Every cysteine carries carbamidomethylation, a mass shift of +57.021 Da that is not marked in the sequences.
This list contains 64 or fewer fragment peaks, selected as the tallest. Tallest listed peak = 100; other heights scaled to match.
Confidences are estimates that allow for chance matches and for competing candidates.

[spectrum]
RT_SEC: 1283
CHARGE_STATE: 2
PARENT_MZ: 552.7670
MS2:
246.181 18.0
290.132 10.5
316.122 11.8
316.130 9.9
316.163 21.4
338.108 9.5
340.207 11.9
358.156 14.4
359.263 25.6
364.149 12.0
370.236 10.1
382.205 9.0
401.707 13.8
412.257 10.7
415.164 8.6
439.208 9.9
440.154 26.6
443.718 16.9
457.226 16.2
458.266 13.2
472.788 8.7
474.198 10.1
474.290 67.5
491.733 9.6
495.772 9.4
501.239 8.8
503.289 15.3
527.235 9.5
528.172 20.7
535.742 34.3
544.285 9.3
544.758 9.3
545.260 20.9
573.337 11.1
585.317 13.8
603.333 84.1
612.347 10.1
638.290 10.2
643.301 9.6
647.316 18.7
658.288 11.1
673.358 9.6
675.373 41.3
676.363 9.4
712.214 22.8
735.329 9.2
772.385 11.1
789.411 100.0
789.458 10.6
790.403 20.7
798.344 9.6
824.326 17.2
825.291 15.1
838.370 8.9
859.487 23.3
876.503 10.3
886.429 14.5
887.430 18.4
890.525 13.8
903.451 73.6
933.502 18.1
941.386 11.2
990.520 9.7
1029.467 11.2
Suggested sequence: SNNWEDLVK 0.99
Modified residues: none
Formula: C48H73N13O17
Theoretical neutral mass: 1103.5247 Da
Share of listed intensity explained: 40%
Bonds covered: 6 of 8
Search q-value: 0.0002
Organism: Homo sapiens
Annotated peaks: [(246.181, "y(2)+"), (316.122, "b(3)+"), (359.263, "y(3)+"), (443.718, "y(7)-NH3++"), (457.226, "internal EDLV"), (474.290, "y(4)+"), (585.317, "y(5)-H2O+"), (603.333, "y(5)+"), (772.385, "y(6)-NH3+"), (789.411, "y(6)+"), (886.429, "y(7)-NH3+"), (903.451, "y(7)+"), (941.386, "b(8)-NH3+")]

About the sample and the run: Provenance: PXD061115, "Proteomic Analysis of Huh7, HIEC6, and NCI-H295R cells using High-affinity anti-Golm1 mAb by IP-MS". The sample analysed here came from Homo sapiens. Conditions of this sample: strain: NCI-H295R; treatment: control IgG pull-down; extract: immunoprecipitation. The digesting enzyme was trypsin. Data were collected on Bruker Daltonics timsTOF series.